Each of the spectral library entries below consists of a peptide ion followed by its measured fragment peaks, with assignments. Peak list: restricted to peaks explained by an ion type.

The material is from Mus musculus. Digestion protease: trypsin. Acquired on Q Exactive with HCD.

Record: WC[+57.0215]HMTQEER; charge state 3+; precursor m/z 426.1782
101.071: 26 "imm Q", 102.055: 32 "imm E", 104.053: 49 "imm M", 110.072: 77 "imm H", 112.087: 17 "imm R-NH3", 158.092: 17 "y1-NH3", 159.091: 100 "imm W", 175.119: 97 "y1", 304.161: 60 "y2", 433.204: 39 "y3"
537.210: 18 "y8-NH3++", 544.233: 31 "y4-NH3", 545.722: 21 "y8++", 561.260: 44 "y4", 662.311: 47 "y5", 793.349: 24 "y6"
Est. probability: 0.99

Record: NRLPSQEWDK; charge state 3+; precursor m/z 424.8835
101.071: 35 "imm Q", 102.055: 24 "imm E", 129.102: 47 "y1-H2O", 130.086: 30 "y1-NH3", 147.113: 42 "y1", 159.092: 36 "imm W", 254.124: 28 "b2-NH3", 262.139: 31 "y2", 271.151: 49 "b2", 356.241: 16 "a3"
384.235: 100 "b3", 448.220: 32 "y3", 550.312: 18 "b5-H2O", 559.252: 15 "y4-H2O", 568.317: 16 "b5", 577.263: 24 "y4"
Est. probability: 0.99

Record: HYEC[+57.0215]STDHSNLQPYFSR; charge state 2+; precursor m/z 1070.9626
175.119: 10 "y1", 273.135: 32 "a2", 301.130: 65 "b2", 409.221: 12 "y3", 412.161: 25 "b3-H2O", 430.171: 15 "b3", 590.205: 14 "b4", 652.314: 13 "y5-NH3", 669.339: 100 "y5", 797.401: 25 "y6"
893.310: 63 "b7", 912.390: 14 "y15-NH3++", 920.903: 22 "y15++", 1002.422: 34 "y16++", 1024.508: 15 "y8", 1061.955: 31 "precursor-H2O++", 1062.448: 74 "precursor-NH3++", 1111.552: 31 "y9", 1248.611: 74 "y10", 1344.535: 18 "b11"
1472.591: 29 "b12", 1711.757: 25 "y14", 1840.789: 20 "y15"
Est. probability: 0.99

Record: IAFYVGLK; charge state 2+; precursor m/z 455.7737
72.081: 10 "imm V", 84.081: 8 "imm K-NH3", 86.097: 100 "imm L/I", 120.081: 29 "imm F", 129.102: 7 "y1-H2O", 130.086: 3 "y1-NH3", 136.075: 6 "imm Y", 147.112: 7 "y1", 157.133: 18 "a2", 185.128: 10 "b2"
283.145: 5 "int(FY-CO)", 311.138: 3 "int(FY)", 317.218: 6 "y3", 320.157: 3 "int(YVG)", 416.285: 7 "y4", 726.414: 6 "y6", 797.452: 6 "y7"
Est. probability: 0.99

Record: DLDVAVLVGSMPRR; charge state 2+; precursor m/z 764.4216
112.087: 16 "imm R-NH3", 175.119: 55 "y1", 191.085: 14 "int(SM-CO)", 201.124: 41 "a2", 219.081: 12 "int(SM)", 229.119: 36 "b2", 286.139: 11 "int(DVA)", 344.145: 67 "b3", 443.215: 25 "b4", 514.250: 39 "b5"
592.850: 100 "y11++", 613.318: 18 "b6", 650.366: 18 "y12++", 686.342: 31 "y6-NH3", 703.366: 33 "y6", 706.905: 59 "y13++", 707.410: 72 "y13++ M+1", 785.414: 16 "y7-NH3", 802.439: 23 "y7", 915.516: 24 "y8"
1068.609: 16 "y10-NH3"
Est. probability: 0.99

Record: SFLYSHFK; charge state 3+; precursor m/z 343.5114
84.081: 15 "imm K-NH3", 86.097: 100 "imm L/I", 110.072: 12 "imm H", 120.081: 51 "imm F", 129.102: 10 "y1-H2O", 130.086: 6 "y1-NH3", 136.076: 30 "imm Y", 147.113: 11 "y1", 207.113: 65 "a2", 225.098: 10 "int(SH)"
235.108: 4 "b2", 285.134: 5 "int(HF)", 294.181: 10 "y2", 341.171: 4 "y5++", 370.150: 4 "int(YSH-H2O)", 372.165: 6 "int(SHF)", 388.160: 7 "int(YSH)", 397.712: 3 "y6++", 431.241: 4 "y3", 518.273: 17 "y4"
681.333: 13 "y5"
Est. probability: 0.99